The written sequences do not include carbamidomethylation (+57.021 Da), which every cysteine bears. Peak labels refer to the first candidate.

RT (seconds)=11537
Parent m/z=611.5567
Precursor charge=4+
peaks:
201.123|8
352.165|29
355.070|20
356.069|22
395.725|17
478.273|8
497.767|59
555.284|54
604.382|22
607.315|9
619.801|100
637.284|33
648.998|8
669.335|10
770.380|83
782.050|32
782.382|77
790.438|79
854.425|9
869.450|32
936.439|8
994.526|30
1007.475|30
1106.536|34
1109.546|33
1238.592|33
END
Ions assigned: 604.382 y(5), 790.438 y(7), 395.725 y(7)++, 994.526 y(9), 497.767 y(9)++, 1109.546 y(10), 555.284 y(10)++, 1238.592 y(11), 619.801 y(11)++, 669.335 y(12)++, 854.425 y(16)++, 782.050 y(22)+++, 637.284 b(6), 1106.536 b(11), 201.123 int. LS, 782.382 y(22)+++ M+1
Leading candidate: VGDEVHVALDAVEDGFGETKLSR [highly likely, 90%]
Mods: none | Chemical formula: C105H167N29O38 | Theoretical neutral mass: 2442.2027 Da | Mass error: -2.0 ppm | Explained intensity: 72% | Species: Pseudomonas putida

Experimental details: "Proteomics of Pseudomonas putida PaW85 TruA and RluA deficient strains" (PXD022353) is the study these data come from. The specimen is from Pseudomonas putida KT2440. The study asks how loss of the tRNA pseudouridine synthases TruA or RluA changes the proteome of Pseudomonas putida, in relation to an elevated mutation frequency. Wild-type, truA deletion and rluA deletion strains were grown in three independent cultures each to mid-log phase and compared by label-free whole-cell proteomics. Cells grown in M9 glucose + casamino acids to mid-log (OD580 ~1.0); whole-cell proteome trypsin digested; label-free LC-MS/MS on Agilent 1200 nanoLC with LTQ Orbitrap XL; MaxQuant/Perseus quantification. Recorded for this sample: strain: PaW85 (KT2440 isogenic); material: whole cells; genotype: wild type; medium: M9 glucose + casamino acids; time: mid-log phase. Proteins were cut into peptides with trypsin. Analysis was carried out on LTQ Orbitrap XL.